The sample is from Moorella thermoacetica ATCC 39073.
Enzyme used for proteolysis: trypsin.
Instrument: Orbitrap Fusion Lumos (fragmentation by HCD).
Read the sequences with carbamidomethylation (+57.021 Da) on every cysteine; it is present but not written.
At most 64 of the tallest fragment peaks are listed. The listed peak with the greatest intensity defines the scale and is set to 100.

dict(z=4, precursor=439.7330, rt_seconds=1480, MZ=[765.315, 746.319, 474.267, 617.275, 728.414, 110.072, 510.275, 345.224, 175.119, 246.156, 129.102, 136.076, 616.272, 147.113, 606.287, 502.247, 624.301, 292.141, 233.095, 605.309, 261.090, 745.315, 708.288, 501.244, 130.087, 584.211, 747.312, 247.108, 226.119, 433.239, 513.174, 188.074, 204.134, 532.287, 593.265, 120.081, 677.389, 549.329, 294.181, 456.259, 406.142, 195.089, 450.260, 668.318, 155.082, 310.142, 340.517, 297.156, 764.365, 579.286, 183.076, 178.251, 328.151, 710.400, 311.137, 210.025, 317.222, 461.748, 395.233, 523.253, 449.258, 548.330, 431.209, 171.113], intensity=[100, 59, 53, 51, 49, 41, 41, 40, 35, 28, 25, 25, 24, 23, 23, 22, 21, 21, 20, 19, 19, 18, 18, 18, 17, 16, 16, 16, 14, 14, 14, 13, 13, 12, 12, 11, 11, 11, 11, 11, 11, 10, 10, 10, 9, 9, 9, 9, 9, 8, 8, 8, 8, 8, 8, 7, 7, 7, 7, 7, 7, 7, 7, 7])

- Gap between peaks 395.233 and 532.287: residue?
  Peak-to-peak difference 137.054; matches histidine (H), residue mass 137.059.

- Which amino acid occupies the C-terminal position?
  Lysine (K)

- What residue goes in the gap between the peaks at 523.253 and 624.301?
  The gap comes to 101.048. The residue that fits is threonine (T), residue mass 101.048.

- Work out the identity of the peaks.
  147.11: y1, 294.18: y2, 395.23: y3, 532.29: y4, 728.41: y6, 433.24: y7++, 461.75: y8++, 510.28: y9++, 340.52: y9+++, 297.16: b3, 523.25: b5, 624.30: b6, 129.10: y1-H2O, 130.09: y1-NH3, 710.40: y6-H2O, 606.29: b6-H2O, 292.14: internal PGH, 310.14: internal PET-H2O, 328.15: internal PET, 110.07: imm. H, 120.08: imm. F

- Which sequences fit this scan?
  {"APQPETIPGHPVHTFK": "90%"}